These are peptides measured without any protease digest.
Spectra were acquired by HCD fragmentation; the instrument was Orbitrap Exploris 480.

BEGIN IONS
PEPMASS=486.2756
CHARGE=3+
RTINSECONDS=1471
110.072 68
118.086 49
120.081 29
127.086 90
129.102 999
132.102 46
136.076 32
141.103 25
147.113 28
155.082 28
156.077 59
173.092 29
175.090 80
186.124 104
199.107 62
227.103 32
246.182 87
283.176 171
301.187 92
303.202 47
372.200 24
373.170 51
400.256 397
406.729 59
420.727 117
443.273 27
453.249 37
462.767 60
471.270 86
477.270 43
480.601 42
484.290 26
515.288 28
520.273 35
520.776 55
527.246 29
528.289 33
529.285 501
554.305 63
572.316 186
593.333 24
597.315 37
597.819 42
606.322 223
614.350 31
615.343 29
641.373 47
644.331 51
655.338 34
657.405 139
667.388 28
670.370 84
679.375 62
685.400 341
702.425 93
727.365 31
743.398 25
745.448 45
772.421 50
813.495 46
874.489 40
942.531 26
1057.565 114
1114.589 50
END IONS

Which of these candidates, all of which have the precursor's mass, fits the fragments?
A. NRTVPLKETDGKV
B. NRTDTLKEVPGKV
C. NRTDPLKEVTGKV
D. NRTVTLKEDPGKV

NRTVTLKEDPGKV, labeled D.

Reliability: confident, 99%
Peak annotations: b(9)++ = 529.29, y(4) = 400.26, b(6) = 685.40, b(11)++ = 606.32, b(5) = 572.32, PGK internal = 283.18, a(6) = 657.41, b(9) = 1057.57, GK internal = 186.12, PG-CO internal = 127.09, y(2) = 246.18, b(4) = 471.27, b(12)++ = 670.37, b(5)-H2O = 554.31, b(8)-H2O++ = 462.77, b(9)-NH3++ = 520.78, KED internal = 373.17, y(6) = 644.33, y(7) = 772.42, y(1) = 118.09, y(3) = 303.20, b(7) = 813.50, b(11)-H2O++ iso1 = 597.82, precursor-NH3+++ = 480.60, b(11)-H2O++ = 597.32, PG internal = 155.08, y(5) = 515.29, b(6)-H2O = 667.39, a(4) = 443.27, b(8) = 942.53, b(3) = 372.20